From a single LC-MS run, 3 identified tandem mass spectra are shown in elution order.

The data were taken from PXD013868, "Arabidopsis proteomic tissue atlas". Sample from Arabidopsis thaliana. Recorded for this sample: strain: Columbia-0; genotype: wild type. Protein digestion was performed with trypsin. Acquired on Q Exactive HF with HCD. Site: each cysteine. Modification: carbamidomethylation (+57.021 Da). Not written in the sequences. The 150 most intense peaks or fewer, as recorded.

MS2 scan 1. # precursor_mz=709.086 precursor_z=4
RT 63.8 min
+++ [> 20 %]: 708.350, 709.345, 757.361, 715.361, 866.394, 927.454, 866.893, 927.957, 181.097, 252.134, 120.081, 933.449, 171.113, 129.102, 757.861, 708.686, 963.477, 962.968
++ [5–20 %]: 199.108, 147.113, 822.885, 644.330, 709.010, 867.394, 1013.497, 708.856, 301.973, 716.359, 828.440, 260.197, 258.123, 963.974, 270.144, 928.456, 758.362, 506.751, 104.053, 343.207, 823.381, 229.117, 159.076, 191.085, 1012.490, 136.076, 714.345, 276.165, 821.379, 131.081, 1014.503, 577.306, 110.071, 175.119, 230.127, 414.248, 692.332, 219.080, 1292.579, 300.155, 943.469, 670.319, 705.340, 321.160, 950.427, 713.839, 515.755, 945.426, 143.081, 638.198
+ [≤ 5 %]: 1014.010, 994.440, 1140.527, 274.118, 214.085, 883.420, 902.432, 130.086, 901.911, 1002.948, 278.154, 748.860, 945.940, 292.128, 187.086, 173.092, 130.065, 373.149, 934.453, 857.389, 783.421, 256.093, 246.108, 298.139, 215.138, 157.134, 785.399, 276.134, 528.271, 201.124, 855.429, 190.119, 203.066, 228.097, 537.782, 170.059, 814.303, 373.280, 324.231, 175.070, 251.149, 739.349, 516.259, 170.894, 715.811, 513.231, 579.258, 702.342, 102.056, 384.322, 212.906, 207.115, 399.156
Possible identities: {"ASDKEIALDSASMSSAQEDHQEEILK picked at isotope +1": "99%"}
PTMs: none | Molecular formula: C116H190N32O48S | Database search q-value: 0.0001
Fragment ions: immonium E at 102.06, immonium M at 104.05, immonium H at 110.07, y1-H2O at 129.10, y1-NH3 at 130.09, a2 at 131.08, y1 at 147.11, b2 at 159.08, a3 at 246.11, b3-H2O at 256.09, y2 at 260.20, internal-ALD at 300.16, y3 at 373.28, b10-H2O++ at 506.75, b5-H2O at 513.23, b10++ at 515.76, b10++ M+1 at 516.26, b6 at 644.33, y11++ at 670.32, y12-NH3++ at 705.34, y12++ at 713.84, y12++ M+1 at 714.35, b7 at 715.36, b7 M+1 at 716.36, y13++ at 757.36, y13++ M+1 at 757.86, y13++ M+2 at 758.36, y14++ at 822.89, y14++ M+1 at 823.38, b8 at 828.44, y15-H2O++ at 857.39, y15++ at 866.39, y15++ M+1 at 866.89, y15++ M+2 at 867.39, y16++ at 901.91, b9 at 943.47, y17++ at 945.43, y18-NH3++ at 994.44, y18++ at 1002.95, b10-H2O at 1012.49, b10-H2O M+1 at 1013.50, b10-H2O M+2 at 1014.50

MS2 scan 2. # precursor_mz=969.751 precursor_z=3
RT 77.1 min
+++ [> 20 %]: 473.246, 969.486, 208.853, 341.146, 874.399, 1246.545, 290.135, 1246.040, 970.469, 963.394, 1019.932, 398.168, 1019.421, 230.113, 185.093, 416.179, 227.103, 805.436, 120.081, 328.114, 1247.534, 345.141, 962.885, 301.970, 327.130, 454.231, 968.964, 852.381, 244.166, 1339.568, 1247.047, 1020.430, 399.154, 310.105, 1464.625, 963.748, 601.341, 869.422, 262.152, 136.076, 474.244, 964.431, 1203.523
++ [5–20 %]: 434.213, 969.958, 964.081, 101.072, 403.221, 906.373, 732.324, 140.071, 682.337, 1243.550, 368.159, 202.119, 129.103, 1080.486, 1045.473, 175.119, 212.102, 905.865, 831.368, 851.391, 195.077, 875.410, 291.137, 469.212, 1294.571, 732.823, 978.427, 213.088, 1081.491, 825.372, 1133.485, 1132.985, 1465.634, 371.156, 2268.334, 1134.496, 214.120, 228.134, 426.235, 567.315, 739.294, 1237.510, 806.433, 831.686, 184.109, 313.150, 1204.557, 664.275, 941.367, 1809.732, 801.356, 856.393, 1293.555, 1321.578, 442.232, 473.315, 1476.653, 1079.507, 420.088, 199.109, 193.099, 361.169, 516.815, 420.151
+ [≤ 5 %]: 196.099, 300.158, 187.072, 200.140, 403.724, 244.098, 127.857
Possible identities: {"QTDAPENIIDACN(+0.98)GYYCDGFKPNSR picked at isotope +1": "90%"}
PTMs: deamidation on N13 | Molecular formula: C122H180N34O45S2
Fragment ions: a1 at 101.07, immonium F at 120.08, immonium Y at 136.08, y1 at 175.12, internal-DA at 187.07, internal-PE-CO at 199.11, internal-NI-CO at 200.14, a2 at 202.12, b2-H2O at 212.10, b2-NH3 at 213.09, internal-PE at 227.10, internal-NI at 228.13, b2 at 230.11, y2 at 262.15, internal-IDA at 300.16, b3-H2O at 327.13, b3-NH3 at 328.11, internal-PEN at 341.15, b3 at 345.14, b4-H2O at 398.17, b4-NH3 at 399.15, y7++ at 403.22, y7++ M+1 at 403.72, b4 at 416.18, internal-PENI at 454.23, y4 at 473.25, internal-PENII at 567.32, y5 at 601.34, internal-PENIID at 682.34, y12++ at 732.32, y12++ M+1 at 732.82, b7-NH3 at 739.29, y7 at 805.44, y7 M+1 at 806.43, b8-H2O at 851.39, b8-NH3 at 852.38, y16++ at 962.89, y16++ M+1 at 963.39, parent-NH3+++ at 963.75, parent-NH3+++ M+1 at 964.08, y17++ at 1019.42, y17++ M+1 at 1019.93, y17++ M+2 at 1020.43, b10-H2O at 1079.51, y9 at 1080.49, y9 M+1 at 1081.49, y19++ at 1132.99, y19++ M+1 at 1133.49, y21-NH3++ at 1237.51, y10 at 1243.55, y21++ at 1246.04, y21++ M+1 at 1246.55, y21++ M+2 at 1247.05, y15 at 1809.73

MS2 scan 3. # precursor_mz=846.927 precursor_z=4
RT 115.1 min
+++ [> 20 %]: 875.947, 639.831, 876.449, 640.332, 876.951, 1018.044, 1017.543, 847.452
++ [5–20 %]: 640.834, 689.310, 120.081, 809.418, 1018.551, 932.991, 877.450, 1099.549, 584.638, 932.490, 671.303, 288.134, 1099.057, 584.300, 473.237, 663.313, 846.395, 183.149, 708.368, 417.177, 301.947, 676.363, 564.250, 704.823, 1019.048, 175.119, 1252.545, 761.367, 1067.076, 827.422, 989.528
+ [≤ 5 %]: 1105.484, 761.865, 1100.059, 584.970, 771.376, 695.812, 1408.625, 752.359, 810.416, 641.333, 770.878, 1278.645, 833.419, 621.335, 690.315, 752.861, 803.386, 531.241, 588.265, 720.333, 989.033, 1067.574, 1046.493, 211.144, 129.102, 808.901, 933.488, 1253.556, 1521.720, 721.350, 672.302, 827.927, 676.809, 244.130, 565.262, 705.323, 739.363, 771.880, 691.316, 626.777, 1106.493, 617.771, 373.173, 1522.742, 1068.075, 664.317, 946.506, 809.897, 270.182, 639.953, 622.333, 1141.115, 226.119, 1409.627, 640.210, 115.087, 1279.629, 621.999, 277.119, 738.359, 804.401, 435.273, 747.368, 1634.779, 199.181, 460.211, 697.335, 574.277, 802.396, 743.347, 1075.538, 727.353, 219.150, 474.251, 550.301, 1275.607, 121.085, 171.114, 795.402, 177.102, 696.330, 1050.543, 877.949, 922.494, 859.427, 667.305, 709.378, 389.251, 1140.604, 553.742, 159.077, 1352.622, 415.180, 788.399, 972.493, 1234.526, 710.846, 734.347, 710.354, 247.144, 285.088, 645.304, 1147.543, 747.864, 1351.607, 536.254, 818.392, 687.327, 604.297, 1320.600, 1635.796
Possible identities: {"DKESAGTPW(+3.99)EFVGLLPLFDPPRHDSAETIR": "85%"}
PTMs: oxidation to kynurenine on W9 | Molecular formula: C152H230N40O48 | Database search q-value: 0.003
Fragment ions: immonium F at 120.08, immonium F M+1 at 121.09, internal-SA at 159.08, internal-GL at 171.11, y1 at 175.12, internal-LP-CO at 183.15, internal-LP at 211.14, internal-FV-CO at 219.15, b2-H2O at 226.12, b2 at 244.13, internal-FV at 247.14, internal-VGL at 270.18, internal-EF at 277.12, internal-PW(+3.99) at 288.13, b3 at 373.17, y3 at 389.25, internal-PW(+3.99)E at 417.18, internal-PLFD at 473.24, b5 at 531.24, y15+++ at 584.30, y15+++ M+1 at 584.64, y15+++ M+2 at 584.97, b6 at 588.27, b11-H2O++ at 617.77, y16+++ at 622.00, y16+++ M+1 at 622.33, b11++ at 626.78, y11++ at 639.83, y11++ M+1 at 640.33, y11++ M+2 at 640.83, y11++ M+3 at 641.33, internal-PW(+3.99)EFV at 663.31, internal-PRHDSA at 664.32, b12-H2O++ at 667.31, b7-H2O at 671.30, b7-H2O M+1 at 672.30, y6 at 676.36, b7 at 689.31, b7 M+1 at 690.32, b7 M+2 at 691.32, b13-H2O++ at 695.81, b13++ at 704.82, b13++ M+1 at 705.32, internal-PW(+3.99)EFVG at 720.33, b14-H2O++ at 752.36, b14-H2O++ M+1 at 752.86, b14++ at 761.37, b14++ M+1 at 761.87, y13++ at 770.88, y13++ M+1 at 771.38, y13++ M+2 at 771.88, b15-H2O++ at 808.90, y14++ at 827.42, y14++ M+1 at 827.93, y15++ at 875.95, y15++ M+1 at 876.45, y15++ M+2 at 876.95, y15++ M+3 at 877.45, y16++ at 932.49, y16++ M+1 at 932.99, y16++ M+2 at 933.49, y17++ at 989.03, y17++ M+1 at 989.53, y18++ at 1017.54, y18++ M+1 at 1018.04, y18++ M+2 at 1018.55, y18++ M+3 at 1019.05, y19++ at 1067.08, y19++ M+1 at 1067.57, y19++ M+2 at 1068.08, b10 at 1105.48, b10 M+1 at 1106.49, y20++ at 1140.60, y20++ M+1 at 1141.12, b11-H2O at 1234.53, b11 at 1252.55, b11 M+1 at 1253.56, y11 at 1278.65, b12 at 1351.61, b12 M+1 at 1352.62, b13 at 1408.63, b13 M+1 at 1409.63, b14 at 1521.72, y13-H2O at 1522.74